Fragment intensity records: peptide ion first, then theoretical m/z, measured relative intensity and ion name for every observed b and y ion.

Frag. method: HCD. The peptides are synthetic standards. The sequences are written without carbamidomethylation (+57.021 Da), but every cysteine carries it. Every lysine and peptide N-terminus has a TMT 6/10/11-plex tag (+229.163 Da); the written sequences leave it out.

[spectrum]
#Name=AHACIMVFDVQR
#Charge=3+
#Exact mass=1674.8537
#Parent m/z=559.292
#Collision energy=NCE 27
m/e;I %;Ion
175.119;6;y1
219.637;6;b2^2+
255.155;4;b3^2+
303.178;2;y2
332.674;2;y5^2+
335.171;88;b4^2+
382.208;2;y6^2+
391.713;100;b5^2+
402.246;15;y3
438.266;16;b2
447.729;2;y7^2+
457.233;63;b6^2+
506.767;25;b7^2+
509.303;14;b3
517.273;18;y4
580.301;3;b8^2+
637.815;6;b9^2+
664.341;65;y5
669.334;13;b4
763.410;46;y6
782.418;9;b5
894.450;43;y7
913.459;5;b6
1007.534;12;y8
1167.565;2;y9

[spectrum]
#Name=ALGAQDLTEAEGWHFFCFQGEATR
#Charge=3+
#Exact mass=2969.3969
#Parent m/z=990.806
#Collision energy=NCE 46
m/e;I %;Ion
175.119;27;y1
276.167;5;y2
301.207;52;b1
347.204;15;y3
414.291;31;b2
471.313;56;b3
476.246;2;y4
533.268;10;y5
542.350;48;b4
661.326;5;y6
670.409;24;b5
700.314;1;y11^2+
785.435;100;b6
808.395;7;y7
898.520;14;b7
968.425;9;y8
999.567;8;b8
1115.494;13;y9
1128.610;7;b9
1199.647;2;b10
1262.562;11;y10
1328.690;2;b11
1385.711;2;b12
1399.621;3;y11

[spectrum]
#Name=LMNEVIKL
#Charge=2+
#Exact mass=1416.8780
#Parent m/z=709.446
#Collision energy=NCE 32
m/e;I %;Ion
343.254;58;b1
474.295;34;b2
489.360;41;y2
588.338;9;b3
602.444;33;y3
643.899;100;b7^2+
701.512;20;y4
717.380;33;b4
816.449;29;b5
830.555;10;y5
929.533;26;b6
944.598;27;y6
1075.638;43;y7

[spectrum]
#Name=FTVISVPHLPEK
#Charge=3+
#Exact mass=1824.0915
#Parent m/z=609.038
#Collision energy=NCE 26
m/e;I %;Ion
301.689;2;y3^2+
358.231;1;y4^2+
376.276;7;y1
475.287;32;y6^2+
524.821;2;y7^2+
555.829;78;b8^2+
602.371;100;y3
612.371;73;b9^2+
660.898;1;b10^2+
690.439;2;b4
715.455;13;y4
725.419;1;b11^2+
777.471;8;b5
852.514;3;y5
876.539;22;b6
949.567;4;y6
1110.651;1;b8

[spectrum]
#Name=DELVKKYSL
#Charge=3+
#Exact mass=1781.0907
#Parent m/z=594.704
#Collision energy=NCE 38
m/e;I %;Ion
219.134;4;y2
345.197;100;b1
474.240;58;b2
522.329;57;b5^2+
548.860;27;y5^2+
587.324;50;b3
598.394;30;y6^2+
654.936;45;y7^2+
686.392;30;b4
719.458;86;y8^2+
739.455;40;y4
1096.713;8;y5

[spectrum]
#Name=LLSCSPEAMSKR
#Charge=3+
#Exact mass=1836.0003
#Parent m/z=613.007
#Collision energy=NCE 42
m/e;I %;Ion
175.119;80;y1
310.208;4;y3^2+
343.254;100;b1
375.728;6;y4^2+
411.247;68;y5^2+
456.338;58;b2
524.295;28;y7^2+
543.370;41;b3
567.811;10;y8^2+
619.409;11;y3
647.826;9;y9^2+
691.342;34;y10^2+
703.401;29;b4
747.884;40;y11^2+
750.449;8;y4
790.433;47;b5
821.486;20;y5
831.952;14;b11^2+
1016.528;13;b7
1047.582;24;y7
1087.566;6;b8
1134.614;10;y8
1218.606;4;b9
1294.645;5;y9
1381.677;9;y10
1494.761;4;y11

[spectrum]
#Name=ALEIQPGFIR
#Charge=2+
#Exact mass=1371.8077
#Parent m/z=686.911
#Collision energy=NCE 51
m/e;I %;Ion
175.119;42;y1
288.203;5;y2
301.207;62;b1
414.291;45;b2
435.271;2;y3
492.293;2;y4
543.334;100;b3
589.346;10;y5
656.418;15;b4
784.477;7;b5
830.488;3;y7

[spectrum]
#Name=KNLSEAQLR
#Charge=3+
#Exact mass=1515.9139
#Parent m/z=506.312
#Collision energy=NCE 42
m/e;I %;Ion
175.119;100;y1
288.203;10;y2
294.218;14;b1^2+
351.239;20;b2^2+
407.781;13;b3^2+
416.262;4;y3
451.297;23;b4^2+
487.299;27;y4
515.818;61;b5^2+
551.337;25;b6^2+
587.428;3;b1
615.366;18;b7^2+
616.341;13;y5
701.471;3;b2
703.373;17;y6
816.457;6;y7
930.500;10;y8
1030.630;2;b5
1101.667;3;b6

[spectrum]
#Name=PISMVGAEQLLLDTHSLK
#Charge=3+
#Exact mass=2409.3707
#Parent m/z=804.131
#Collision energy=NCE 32
m/e;I %;Ion
357.229;31;y4^2+
376.276;53;y1
407.753;52;y5^2+
440.307;14;b2
465.266;18;y6^2+
489.360;41;y2
521.808;29;y7^2+
527.339;6;b3
576.392;100;y3
578.350;17;y8^2+
634.892;10;y9^2+
658.380;23;b4
698.922;4;y10^2+
713.451;48;y4
757.448;40;b5
763.443;4;y11^2+
814.498;51;y5
827.472;5;y13^2+
877.006;2;y14^2+
885.507;34;b7
918.000;6;b15^2+
929.525;48;y6
961.516;10;b16^2+
986.043;2;y16^2+
1014.549;25;b8
1042.609;36;y7
1142.608;25;b9
1155.693;14;y8
1255.692;14;b10
1268.778;2;y9
1368.776;7;b11
1481.860;4;b12
1596.887;5;b13